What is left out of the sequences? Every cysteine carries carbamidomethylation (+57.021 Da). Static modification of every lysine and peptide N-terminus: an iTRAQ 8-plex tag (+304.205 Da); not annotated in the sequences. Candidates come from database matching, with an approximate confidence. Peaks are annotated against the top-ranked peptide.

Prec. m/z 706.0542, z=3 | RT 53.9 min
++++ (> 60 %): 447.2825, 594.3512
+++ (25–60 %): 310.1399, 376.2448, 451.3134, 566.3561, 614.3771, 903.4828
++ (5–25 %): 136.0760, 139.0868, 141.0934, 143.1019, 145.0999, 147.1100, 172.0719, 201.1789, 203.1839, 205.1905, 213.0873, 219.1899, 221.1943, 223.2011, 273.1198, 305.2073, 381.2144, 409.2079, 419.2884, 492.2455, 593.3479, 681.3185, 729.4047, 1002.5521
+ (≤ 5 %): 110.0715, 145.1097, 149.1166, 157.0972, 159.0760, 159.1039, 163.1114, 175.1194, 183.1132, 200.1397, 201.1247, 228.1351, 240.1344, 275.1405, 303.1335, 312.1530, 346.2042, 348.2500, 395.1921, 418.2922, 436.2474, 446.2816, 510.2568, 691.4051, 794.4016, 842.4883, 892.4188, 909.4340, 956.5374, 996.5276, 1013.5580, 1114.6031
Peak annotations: {"451.3134": "y1", "614.3771": "y2", "729.4047": "y3", "842.4883": "y4", "956.5374": "y5", "1013.5580": "y6", "1114.6031": "y7", "376.2448": "b1", "447.2825": "b2", "594.3512": "b3", "691.4051": "b4", "903.4828": "b6", "1002.5521": "b7", "996.5276": "y6-NH3", "348.2500": "a1", "419.2884": "a2", "566.3561": "a3", "159.0760": "int. TG", "172.0719": "int. GN", "200.1397": "int. NL-CO", "213.0873": "int. PD", "228.1351": "int. NL", "273.1198": "int. TGN", "310.1399": "int. PPD", "312.1530": "int. PDV", "409.2079": "int. PPDV", "510.2568": "int. PPDVT", "136.0760": "immonium Y"}
Peptide: AAFPPDVTGNLDYK 99%
Modifications: only the fixed ones
Formula: C83[13C]14H150N22[15N]2O28
Matched intensity: 67%
Neutral mass: 2115.141 Da
Stretches of unproven order: P5-D6

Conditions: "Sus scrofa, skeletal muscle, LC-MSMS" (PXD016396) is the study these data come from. Organism of origin: Sus scrofa domesticus. Sample details: run type: fraction series; strain: Duroc x Landrace x Large White crossbred; material: longissimus dorsi skeletal muscle; multiplexed diets: control (1.31% lysine), lysine deficiency (0.83% lysine), lysine rescue, pooled reference; fraction: 14. Peptides were produced with trypsin as the protease. How were the spectra acquired? On Orbitrap Fusion, using HCD.